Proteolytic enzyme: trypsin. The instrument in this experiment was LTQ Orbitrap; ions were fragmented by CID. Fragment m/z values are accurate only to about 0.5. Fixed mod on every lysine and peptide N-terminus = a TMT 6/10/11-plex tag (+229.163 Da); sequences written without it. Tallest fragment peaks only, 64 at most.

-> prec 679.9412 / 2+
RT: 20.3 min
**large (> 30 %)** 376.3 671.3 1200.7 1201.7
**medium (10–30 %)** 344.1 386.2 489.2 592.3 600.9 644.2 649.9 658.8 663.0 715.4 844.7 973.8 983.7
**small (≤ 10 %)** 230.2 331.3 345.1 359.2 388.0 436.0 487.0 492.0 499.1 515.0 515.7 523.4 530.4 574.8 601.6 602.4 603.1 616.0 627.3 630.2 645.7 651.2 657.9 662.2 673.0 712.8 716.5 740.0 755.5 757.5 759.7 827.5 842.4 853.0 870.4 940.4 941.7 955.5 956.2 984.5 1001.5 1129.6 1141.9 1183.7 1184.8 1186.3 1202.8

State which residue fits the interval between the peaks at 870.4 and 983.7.
The spacing comes out at 113.3. That corresponds to leucine or isoleucine (L/I), residue mass 113.1.

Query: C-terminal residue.
It is lysine (K).

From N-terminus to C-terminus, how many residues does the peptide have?
7 residues long.

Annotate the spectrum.
precursor-H2O 2+ (671.3), y1 (376.3), y4 (715.4), y6 (973.8), b1 (386.2), b6 (983.7), y5 (844.7), y2 (489.2), b3 (644.2), y6-H2O or a6 (955.5), b4 (757.5), b6 M+1 (984.5), b3-NH3 (627.3), b5 (870.4), y1-NH3 (359.2), y4 M+1 (716.5)

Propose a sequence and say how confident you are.
REEIIIK [confident]